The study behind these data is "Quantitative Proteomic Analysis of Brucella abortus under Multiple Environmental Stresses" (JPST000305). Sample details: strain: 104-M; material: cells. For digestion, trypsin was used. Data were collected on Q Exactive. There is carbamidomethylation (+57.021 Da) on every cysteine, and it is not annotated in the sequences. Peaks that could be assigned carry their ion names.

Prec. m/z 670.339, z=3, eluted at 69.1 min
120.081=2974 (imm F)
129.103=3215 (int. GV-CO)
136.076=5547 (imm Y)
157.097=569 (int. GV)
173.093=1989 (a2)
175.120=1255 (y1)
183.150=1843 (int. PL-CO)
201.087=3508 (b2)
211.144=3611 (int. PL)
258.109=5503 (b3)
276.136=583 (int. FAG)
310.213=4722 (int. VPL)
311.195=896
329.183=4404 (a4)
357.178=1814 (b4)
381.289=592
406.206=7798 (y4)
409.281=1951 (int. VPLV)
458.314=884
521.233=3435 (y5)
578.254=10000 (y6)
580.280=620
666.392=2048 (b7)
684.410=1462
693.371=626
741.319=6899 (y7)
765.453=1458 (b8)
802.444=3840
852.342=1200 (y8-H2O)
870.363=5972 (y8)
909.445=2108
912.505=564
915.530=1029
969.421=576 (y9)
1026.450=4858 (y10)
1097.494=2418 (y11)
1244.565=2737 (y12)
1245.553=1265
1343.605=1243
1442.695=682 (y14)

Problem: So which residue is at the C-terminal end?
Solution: Arginine [R].

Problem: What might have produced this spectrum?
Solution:
- AEGVPLVVFAGVEYGN(+0.98)GSSR: secure

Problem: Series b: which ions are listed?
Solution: b2, b3, b4, b7 and b8.

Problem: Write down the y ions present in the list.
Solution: y1, y4, y5, y6, y7, y8, y9, y10, y11, y12 and y14.

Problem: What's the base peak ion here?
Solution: mz=578.254; ion=y6; description=the last 6 residues (GNGSSR), charge 1+

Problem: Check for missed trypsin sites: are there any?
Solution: No.